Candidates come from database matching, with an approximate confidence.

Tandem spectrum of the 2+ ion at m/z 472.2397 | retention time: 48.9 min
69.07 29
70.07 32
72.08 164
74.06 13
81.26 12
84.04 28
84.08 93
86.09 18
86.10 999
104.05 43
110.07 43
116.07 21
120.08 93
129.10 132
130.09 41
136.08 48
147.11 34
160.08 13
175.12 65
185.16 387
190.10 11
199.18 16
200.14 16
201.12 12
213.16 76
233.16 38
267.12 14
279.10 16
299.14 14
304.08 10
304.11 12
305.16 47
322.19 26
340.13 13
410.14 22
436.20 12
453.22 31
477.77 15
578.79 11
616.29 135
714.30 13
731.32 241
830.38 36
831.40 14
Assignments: y1+ +R (175.12); y2+ +F (322.19); y3+ +M (453.22); y4+ +Y (616.29); y5+ +D (731.32); y6+ +V (830.38); b2+ +IV (213.16); y2-NH3+ (305.16); y3-NH3+ (436.20); y5-NH3+ (714.30); a2+ (185.16); DY internal (279.10); DYM internal (410.14); imm. V (72.08); imm. L/I (86.10); imm. M (104.05); imm. F (120.08); imm. Y (136.08)
Plausible peptides: {"IVDYMFR": "confident, 99%"}
Modified residues: none
Molecular formula: C44H66N10O11S
Calculated mass: 942.4633 Da
Intensity explained: 78%
Cleavages seen: 6 of 6

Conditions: The sample derives from Maribacter sp. MAR_2009_72. Sample details: strain: MAR_2009_72 (DSM 29384); material: cells; medium: HaHa_100V with 0.3 g/L casamino acids; treatment: galactose; dose: 2 g/L; time: harvest at OD600 0.25. The peptides come from proteins digested with trypsin. The peptide ions were fragmented by HCD; the mass spectrometer was Q Exactive HF.